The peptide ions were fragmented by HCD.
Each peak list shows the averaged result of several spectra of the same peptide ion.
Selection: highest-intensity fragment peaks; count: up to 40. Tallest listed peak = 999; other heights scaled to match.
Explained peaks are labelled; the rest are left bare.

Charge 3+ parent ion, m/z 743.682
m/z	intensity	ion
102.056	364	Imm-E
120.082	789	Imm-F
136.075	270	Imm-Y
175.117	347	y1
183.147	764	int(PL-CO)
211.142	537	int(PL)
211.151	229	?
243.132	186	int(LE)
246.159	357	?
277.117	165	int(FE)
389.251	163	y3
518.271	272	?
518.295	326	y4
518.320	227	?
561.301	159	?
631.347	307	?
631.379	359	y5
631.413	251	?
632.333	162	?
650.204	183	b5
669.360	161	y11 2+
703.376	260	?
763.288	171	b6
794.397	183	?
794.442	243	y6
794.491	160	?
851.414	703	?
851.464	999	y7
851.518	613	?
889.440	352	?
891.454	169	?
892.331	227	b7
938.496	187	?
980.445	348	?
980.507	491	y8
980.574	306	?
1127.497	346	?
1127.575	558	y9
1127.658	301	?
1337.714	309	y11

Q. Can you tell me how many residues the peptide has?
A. Residues: 18.

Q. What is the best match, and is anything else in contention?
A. C(+57.02)C(+57.02)QSNLEPLFEGYIETLR 0.99